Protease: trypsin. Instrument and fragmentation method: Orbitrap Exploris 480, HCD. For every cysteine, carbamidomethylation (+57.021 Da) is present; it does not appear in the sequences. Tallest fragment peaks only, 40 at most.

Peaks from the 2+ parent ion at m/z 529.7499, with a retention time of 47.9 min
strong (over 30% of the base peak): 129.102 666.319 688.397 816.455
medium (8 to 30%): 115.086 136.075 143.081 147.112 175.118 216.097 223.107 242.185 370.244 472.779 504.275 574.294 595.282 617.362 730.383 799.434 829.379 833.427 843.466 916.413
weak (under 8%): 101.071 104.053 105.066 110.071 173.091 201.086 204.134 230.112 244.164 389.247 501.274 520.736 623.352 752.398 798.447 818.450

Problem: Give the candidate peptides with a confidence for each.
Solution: AASYAGESFR
Confidence: 99%

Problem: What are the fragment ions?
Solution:
175.118 y(1)
595.282 y(5)
666.319 y(6)
829.379 y(7)
916.413 y(8)
143.081 b(2)
230.112 b(3)
115.086 a(2)
136.075 Y immonium